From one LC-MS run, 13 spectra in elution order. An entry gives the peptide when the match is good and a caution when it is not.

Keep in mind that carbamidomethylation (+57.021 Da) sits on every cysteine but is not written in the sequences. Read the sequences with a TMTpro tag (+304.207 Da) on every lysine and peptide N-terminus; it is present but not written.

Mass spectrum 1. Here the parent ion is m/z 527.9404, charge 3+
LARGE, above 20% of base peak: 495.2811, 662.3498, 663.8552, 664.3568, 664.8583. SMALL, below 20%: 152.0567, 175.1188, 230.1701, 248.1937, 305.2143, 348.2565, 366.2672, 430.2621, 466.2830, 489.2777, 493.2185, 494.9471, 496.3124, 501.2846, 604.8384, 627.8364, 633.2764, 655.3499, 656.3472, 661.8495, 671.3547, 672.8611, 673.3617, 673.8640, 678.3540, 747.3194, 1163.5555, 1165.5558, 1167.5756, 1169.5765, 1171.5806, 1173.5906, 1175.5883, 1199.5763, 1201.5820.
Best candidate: KNAS[Phospho]CGTR
How sure: 99%
Calculated mass: 1580.7991 Da
Mass error: +0.2 ppm
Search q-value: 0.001
Peaks accounted for: y1 at 175.1188, cleaved tag at 305.2143, y4 at 493.2185, precursor-98^3 at 495.2811, b4-98^2 at 496.3124, b6-98^2 at 604.8384, y6-98 at 633.2764, b7-98^2 at 655.3499, y7-98 at 747.3194

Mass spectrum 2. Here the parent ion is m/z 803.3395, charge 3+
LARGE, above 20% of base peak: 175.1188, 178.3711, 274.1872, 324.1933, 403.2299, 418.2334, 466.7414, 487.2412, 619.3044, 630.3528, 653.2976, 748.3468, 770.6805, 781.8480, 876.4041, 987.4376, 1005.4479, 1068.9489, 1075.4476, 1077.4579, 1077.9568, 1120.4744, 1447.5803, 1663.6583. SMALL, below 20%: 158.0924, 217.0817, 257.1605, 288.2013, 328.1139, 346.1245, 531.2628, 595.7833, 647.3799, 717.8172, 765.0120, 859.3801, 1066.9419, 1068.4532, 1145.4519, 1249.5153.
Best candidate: RADSES[Phospho]EEDEQESEEVR
How sure: 95%
Other candidates: RADS[Phospho]ESEEDEQESEEVR (5%)
The doubt is over which residue is modified.
Calculated mass: 2406.9985 Da
Mass error: -0.8 ppm
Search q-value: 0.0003
Peaks accounted for, taking the likeliest candidate: y1-17 at 158.0924, y1 at 175.1188, internal SE at 217.0817, y2-17 at 257.1605, y2 at 274.1872, b3^2 at 324.1933, internal ESE-18 at 328.1139, internal ESE at 346.1245, y3 at 403.2299, b6-98^2 at 466.7414, b7-98^2 at 531.2628, b8-98^2 at 595.7833, y5 at 619.3044, b3-17 at 630.3528, b3 at 647.3799, b9-98^2 at 653.2976, b10-98^2 at 717.8172, y6 at 748.3468, precursor-98^3 at 770.6805, b11-98^2 at 781.8480, y7-17 at 859.3801, y7 at 876.4041, y8-18 at 987.4376, y8 at 1005.4479, b16-98^2 at 1068.4532, b16-98^2 13C at 1068.9489, y9 at 1120.4744, y10 at 1249.5153, y12-98 at 1447.5803, y14-98 at 1663.6583

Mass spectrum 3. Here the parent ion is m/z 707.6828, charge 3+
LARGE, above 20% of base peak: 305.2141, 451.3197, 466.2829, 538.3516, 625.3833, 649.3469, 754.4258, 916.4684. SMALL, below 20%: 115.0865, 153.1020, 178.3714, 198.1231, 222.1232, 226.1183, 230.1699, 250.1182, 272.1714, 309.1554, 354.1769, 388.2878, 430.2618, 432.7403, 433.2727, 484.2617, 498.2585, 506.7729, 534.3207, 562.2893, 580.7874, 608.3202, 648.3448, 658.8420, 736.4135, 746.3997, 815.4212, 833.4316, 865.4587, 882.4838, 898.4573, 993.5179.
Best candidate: QTDPST[Phospho]PQQESSK
How sure: 95%
Calculated mass: 2120.0284 Da
Mass error: -0.9 ppm
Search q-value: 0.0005
Peaks accounted for: internal PQ-28 at 198.1231, internal PQ at 226.1183, cleaved tag at 305.2141, internal PQQ at 354.1769, y5-18^2 at 432.7403, b1 at 433.2727, y1 at 451.3197, b2 at 534.3207, y2 at 538.3516, y3 at 625.3833, b3 at 649.3469, y4-18 at 736.4135, b4 at 746.3997, y4 at 754.4258, b5-18 at 815.4212, b5 at 833.4316, y5-17 at 865.4587, y5 at 882.4838, b6-98 at 916.4684, y6-17 at 993.5179

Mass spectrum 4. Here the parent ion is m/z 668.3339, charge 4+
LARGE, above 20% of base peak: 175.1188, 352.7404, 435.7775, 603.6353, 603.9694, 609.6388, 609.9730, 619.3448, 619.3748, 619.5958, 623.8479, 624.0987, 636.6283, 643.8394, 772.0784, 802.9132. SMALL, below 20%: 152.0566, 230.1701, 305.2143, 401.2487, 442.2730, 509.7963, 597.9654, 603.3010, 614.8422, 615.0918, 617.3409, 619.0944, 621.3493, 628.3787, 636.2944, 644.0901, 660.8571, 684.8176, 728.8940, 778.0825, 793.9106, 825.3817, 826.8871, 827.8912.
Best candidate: RETVVESQSSQS[Phospho]PS[Phospho]PKR
How sure: 80%
Other candidates: RETVVESQSS[Phospho]QSPS[Phospho]PKR (5%)
The doubt is over which residue is modified.
Peaks accounted for, taking the likeliest candidate: y1 at 175.1188, cleaved tag at 305.2143, y3^2 at 352.7404, y5-98^2 at 435.7775, b6^2 at 509.7963, b8^2 at 617.3409, precursor-98^4 at 643.8394, precursor-98^4 13C at 644.0901, b9^2 at 660.8571, b12-98^2 at 802.9132

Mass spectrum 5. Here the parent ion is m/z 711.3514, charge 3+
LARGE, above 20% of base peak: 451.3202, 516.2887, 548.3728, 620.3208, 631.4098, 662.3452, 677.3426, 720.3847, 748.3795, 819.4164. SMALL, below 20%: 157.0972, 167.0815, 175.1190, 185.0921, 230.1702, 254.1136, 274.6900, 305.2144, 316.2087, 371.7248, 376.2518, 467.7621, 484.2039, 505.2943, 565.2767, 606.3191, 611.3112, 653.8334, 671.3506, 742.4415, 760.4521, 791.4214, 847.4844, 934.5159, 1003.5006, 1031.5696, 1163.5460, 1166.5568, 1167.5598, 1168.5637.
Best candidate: AEDGAAPSPSSET[Phospho]PK
How sure: 98%
Calculated mass: 2131.0331 Da
Mass error: -0.4 ppm
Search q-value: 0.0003
Peaks accounted for: internal PS-28 at 157.0972, internal PS-18 at 167.0815, internal PS at 185.0921, y2^2 at 274.6900, cleaved tag at 305.2144, y3-98^2 at 316.2087, b1 at 376.2518, y1 at 451.3202, y6-98^2 at 467.7621, b2 at 505.2943, y7-98^2 at 516.2887, y2 at 548.3728, y7^2 at 565.2767, b3 at 620.3208, y3-98 at 631.4098, b4 at 677.3426, a5 at 720.3847, b5 at 748.3795, y4-98 at 760.4521, a6 at 791.4214, b6 at 819.4164, y5-98 at 847.4844, y6-98 at 934.5159, b8 at 1003.5006, y7-98 at 1031.5696

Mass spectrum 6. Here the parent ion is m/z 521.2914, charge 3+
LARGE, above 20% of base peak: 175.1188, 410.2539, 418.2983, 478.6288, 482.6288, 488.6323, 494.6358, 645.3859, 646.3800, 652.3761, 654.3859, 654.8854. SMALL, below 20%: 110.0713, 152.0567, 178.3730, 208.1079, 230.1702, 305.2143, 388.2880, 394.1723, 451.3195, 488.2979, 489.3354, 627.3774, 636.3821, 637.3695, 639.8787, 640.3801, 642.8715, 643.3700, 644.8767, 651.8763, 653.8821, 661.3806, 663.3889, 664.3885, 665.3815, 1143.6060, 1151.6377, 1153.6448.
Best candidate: LASS[Phospho]PKDR
How sure: 85%
Other candidates: LAS[Phospho]SPKDR (10%)
The doubt is over which residue is modified.
Calculated mass: 1560.8522 Da
Mass error: +0.1 ppm
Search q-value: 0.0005
Peaks accounted for, taking the likeliest candidate: y1 at 175.1188, cleaved tag at 305.2143, y4^2 at 410.2539, b1 at 418.2983, precursor-98^3 at 488.6323, b2 at 489.3354, b4-98 at 645.3859

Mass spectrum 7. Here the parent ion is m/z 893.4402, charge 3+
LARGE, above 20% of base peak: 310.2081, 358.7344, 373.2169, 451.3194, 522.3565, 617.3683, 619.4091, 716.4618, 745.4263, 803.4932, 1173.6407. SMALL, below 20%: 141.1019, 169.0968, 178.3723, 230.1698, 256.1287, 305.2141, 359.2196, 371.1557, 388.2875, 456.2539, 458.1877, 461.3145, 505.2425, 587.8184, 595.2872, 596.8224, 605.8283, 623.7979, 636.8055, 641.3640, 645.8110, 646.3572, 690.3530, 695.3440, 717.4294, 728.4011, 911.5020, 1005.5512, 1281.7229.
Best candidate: RSS[Phospho]QPS[Phospho]PTTVPASDSPPAK
How sure: 65%
Other candidates: RS[Phospho]SQPS[Phospho]PTTVPASDSPPAK (35%)
The doubt is over which residue is modified.
Peaks accounted for, taking the likeliest candidate: internal PA-28 at 141.1019, internal PA at 169.0968, internal PAS at 256.1287, cleaved tag at 305.2141, y3^2 at 310.2081, y4^2 at 358.7344, internal PASD at 371.1557, b4-98^2 at 373.2169, y1 at 451.3194, internal PASDS at 458.1877, b1 at 461.3145, b6-98^2 at 505.2425, y2 at 522.3565, b3-98 at 617.3683, y3 at 619.4091, y4 at 716.4618, b4-98 at 745.4263, y5 at 803.4932, y7 at 1005.5512, y9 at 1173.6407

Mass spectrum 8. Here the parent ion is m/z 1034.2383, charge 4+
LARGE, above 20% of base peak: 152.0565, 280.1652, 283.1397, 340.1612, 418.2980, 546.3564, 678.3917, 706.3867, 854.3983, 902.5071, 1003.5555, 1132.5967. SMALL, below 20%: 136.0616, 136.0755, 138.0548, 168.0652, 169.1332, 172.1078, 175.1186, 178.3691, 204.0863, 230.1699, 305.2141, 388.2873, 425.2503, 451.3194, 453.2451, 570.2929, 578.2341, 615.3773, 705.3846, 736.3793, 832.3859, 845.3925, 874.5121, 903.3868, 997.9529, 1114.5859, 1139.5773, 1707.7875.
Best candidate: LQCPVTEPGQGILENTGTEPGETS[Phospho]DKECNER
How sure: 50%
Other candidates: LQCPVTEPGQGILENTGTEPGET[Phospho]SDKECNER (40%)
The doubt is over which residue is modified.
Peaks accounted for, taking the likeliest candidate: y1 at 175.1186, internal PGQ at 283.1397, cleaved tag at 305.2141, internal PGQG at 340.1612, b1 at 418.2980, internal PGQGI at 453.2451, b2 at 546.3564, y6^2 at 570.2929, y4 at 578.2341, a3 at 678.3917, b3 at 706.3867, y12-98^2 at 854.3983, a5 at 874.5121, b5 at 902.5071, y12^2 at 903.3868, y15-98^2 at 997.9529, b6 at 1003.5555, b7-18 at 1114.5859, b7 at 1132.5967, y6 at 1139.5773, y12-98 at 1707.7875

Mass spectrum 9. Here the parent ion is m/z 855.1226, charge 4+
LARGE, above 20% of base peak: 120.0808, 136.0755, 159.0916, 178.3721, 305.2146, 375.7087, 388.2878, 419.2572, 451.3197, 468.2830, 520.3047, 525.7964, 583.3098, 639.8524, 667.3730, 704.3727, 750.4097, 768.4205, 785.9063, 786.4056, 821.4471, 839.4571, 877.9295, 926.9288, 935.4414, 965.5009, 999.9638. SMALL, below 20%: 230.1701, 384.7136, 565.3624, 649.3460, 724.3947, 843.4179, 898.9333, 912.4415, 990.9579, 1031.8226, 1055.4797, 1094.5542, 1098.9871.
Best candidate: NTFTAWS[Phospho]EEDS[Phospho]DYEIDDRDVNK
How sure: 99%
Calculated mass: 3416.4620 Da
Mass error: -0.2 ppm
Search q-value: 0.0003
Peaks accounted for: F immonium at 120.0808, Y immonium at 136.0755, W immonium at 159.0916, cleaved tag at 305.2146, b1 at 419.2572, y1 at 451.3197, y5^2 at 468.2830, b2 at 520.3047, y6^2 at 525.7964, y2 at 565.3624, y7^2 at 583.3098, y8^2 at 639.8524, b3 at 667.3730, y9^2 at 704.3727, b4-18 at 750.4097, b4 at 768.4205, y10^2 at 785.9063, b5-18 at 821.4471, b5 at 839.4571, y11^2 at 843.4179, y12-98^2 at 877.9295, y13-98^2 at 935.4414, y14-98^2 at 999.9638, b7-98 at 1094.5542

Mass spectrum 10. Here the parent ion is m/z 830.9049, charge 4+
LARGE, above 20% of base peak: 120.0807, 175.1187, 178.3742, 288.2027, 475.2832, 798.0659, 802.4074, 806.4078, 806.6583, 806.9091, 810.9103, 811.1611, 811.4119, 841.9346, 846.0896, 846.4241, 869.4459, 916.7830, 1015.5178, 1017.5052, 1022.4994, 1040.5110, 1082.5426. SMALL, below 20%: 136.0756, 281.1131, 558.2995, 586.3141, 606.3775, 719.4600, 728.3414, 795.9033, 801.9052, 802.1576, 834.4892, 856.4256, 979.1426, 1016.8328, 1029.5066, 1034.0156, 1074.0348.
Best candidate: TS[Phospho]PDSERPPASEPVWERPWSVEEIR
How sure: 75%
Other candidates: T[Phospho]SPDSERPPASEPVWERPWSVEEIR (10%)
The doubt is over which residue is modified.
Peaks accounted for, taking the likeliest candidate: y1 at 175.1187, y2 at 288.2027, b2-98 at 475.2832, y9^2 at 586.3141, precursor-98^4 at 806.4078, precursor-98^4 13C at 806.6583, precursor-98^4 13C2 at 806.9091, y13^2 at 841.9346, y21^3 at 846.0896, y21^3 13C at 846.4241, y23^3 at 916.7830, y8 at 1015.5178, y17^2 at 1034.0156, y18-17^2 at 1074.0348, y18^2 at 1082.5426

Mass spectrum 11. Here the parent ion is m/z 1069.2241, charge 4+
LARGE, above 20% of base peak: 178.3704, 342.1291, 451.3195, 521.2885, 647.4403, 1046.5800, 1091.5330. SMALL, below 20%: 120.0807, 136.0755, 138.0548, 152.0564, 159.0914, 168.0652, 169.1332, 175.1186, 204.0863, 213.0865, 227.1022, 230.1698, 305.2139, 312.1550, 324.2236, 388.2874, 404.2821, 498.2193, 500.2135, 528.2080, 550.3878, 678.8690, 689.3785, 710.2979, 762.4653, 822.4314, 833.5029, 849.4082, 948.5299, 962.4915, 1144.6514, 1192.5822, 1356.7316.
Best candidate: TDPACLETGQDS[Phospho]EDDSGEPEDWVPDPVDADPVK
How sure: 45%
Other candidates: TDPACLETGQDSEDDS[Phospho]GEPEDWVPDPVDADPVK (40%)
The doubt is over which residue is modified.
Peaks accounted for, taking the likeliest candidate: W immonium at 159.0914, internal DP at 213.0865, internal EP at 227.1022, cleaved tag at 305.2139, internal VPD at 312.1550, y3^2 at 324.2236, internal PED at 342.1291, y1 at 451.3195, internal PVDAD at 498.2193, b2 at 521.2885, internal PEDW at 528.2080, y2 at 550.3878, y3 at 647.4403, y10^2 at 678.8690, b4 at 689.3785, y4 at 762.4653, y5 at 833.5029, b5 at 849.4082, y6 at 948.5299, b6 at 962.4915, b7 at 1091.5330, y8 at 1144.6514, b8 at 1192.5822, y10 at 1356.7316

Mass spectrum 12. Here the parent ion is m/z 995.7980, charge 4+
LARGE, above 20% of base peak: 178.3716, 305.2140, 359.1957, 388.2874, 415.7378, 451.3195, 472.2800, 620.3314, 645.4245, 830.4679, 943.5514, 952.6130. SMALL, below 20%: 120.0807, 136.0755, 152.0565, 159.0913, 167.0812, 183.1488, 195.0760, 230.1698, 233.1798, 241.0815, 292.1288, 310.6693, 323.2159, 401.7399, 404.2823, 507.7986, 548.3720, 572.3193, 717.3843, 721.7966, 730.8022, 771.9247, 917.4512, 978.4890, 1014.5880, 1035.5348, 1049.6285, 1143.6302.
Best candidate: NSNPIIAELSQAMNSGTVLSKPS[Phospho]PPLPPK
How sure: 60%
Other candidates: NSNPIIAELSQAMNS[Phospho]GTVLSKPSPPLPPK (10%); NSNPIIAELSQAMNSGTVLS[Phospho]KPSPPLPPK (5%); NSNPIIAELSQAMNSGT[Phospho]VLSKPSPPLPPK (5%)
The doubt is over which residue is modified.
Peaks accounted for, taking the likeliest candidate: cleaved tag at 305.2140, y3^2 at 323.2159, y1 at 451.3195, y2 at 548.3720, b3 at 620.3314, y3 at 645.4245, b4 at 717.3843, b5 at 830.4679, b6 at 943.5514, y6 at 952.6130, b7 at 1014.5880, b8 at 1143.6302

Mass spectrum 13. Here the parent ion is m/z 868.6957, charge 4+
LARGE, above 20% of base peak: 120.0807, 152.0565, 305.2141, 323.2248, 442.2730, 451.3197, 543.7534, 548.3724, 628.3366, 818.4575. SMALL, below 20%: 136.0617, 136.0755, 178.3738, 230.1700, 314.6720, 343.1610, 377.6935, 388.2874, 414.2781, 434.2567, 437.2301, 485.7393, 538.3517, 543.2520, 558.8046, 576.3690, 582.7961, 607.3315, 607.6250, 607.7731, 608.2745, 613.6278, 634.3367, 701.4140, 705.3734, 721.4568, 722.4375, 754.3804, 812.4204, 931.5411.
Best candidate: EAEALLQSMGLTTDSPIVPPPMS[Phospho]PSSK
How sure: 90%
Calculated mass: 3470.7575 Da
Mass error: -1.1 ppm
Peaks accounted for: cleaved tag at 305.2141, b1 at 434.2567, y1 at 451.3197, y2 at 538.3517, y8-98^2 at 558.8046, y9-98^2 at 607.3315, b3 at 634.3367, b4 at 705.3734, y4 at 722.4375, b5 at 818.4575, b6 at 931.5411

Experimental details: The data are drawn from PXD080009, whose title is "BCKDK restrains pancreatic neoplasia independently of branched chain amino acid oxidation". Organism: Mus musculus. The sample: material: pancreas tissue; extract: phosphopeptide enrichment (Fe-NTA). The digestion used trypsin. Spectra from Orbitrap Fusion Lumos, fragmentation method HCD.